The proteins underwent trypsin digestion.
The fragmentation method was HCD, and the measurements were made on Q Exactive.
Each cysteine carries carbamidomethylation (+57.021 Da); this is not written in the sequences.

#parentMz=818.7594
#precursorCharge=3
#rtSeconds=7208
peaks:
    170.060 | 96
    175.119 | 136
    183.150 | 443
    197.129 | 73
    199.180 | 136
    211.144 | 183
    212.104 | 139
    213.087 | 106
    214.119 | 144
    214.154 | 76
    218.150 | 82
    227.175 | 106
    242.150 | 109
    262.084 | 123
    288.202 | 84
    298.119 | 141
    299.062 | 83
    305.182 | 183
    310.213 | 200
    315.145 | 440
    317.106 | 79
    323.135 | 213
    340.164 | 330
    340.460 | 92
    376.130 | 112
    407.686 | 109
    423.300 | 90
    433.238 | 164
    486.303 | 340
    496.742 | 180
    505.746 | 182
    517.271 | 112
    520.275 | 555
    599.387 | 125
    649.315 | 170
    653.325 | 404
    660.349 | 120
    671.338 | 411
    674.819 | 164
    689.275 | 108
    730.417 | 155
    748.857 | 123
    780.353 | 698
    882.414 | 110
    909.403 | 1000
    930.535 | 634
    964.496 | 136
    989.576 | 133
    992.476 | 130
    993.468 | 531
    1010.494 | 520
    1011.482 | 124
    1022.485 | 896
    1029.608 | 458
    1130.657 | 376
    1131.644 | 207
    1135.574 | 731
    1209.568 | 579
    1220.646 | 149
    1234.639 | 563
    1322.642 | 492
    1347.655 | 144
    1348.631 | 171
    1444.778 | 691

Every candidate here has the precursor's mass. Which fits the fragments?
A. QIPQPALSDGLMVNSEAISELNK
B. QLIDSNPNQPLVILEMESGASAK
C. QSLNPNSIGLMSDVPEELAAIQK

Select B (QLIDSNPNQPLVILEMESGASAK).

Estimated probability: 0.99
Fragment annotation: 183.150 = int. PL-CO | 199.180 = int. LI-CO | 211.144 = int. PL | 212.104 = int. NP | 214.154 = a2 | 218.150 = y2 | 227.175 = int. LI | 242.150 = b2 | 305.182 = y3 | 310.213 = int. PLV | 340.164 = int. PNQ | 423.300 = int. PLVI | 433.238 = y5 | 520.275 = y6 | 649.315 = y7 | 653.325 = b6-H2O | 671.338 = b6 | 780.353 = y8 | 909.403 = y9 | 992.476 = b9-H2O | 993.468 = b9-NH3 | 1010.494 = b9 | 1022.485 = y10 | 1135.574 = y11 | 1220.646 = b11 | 1234.639 = y12 | 1444.778 = y14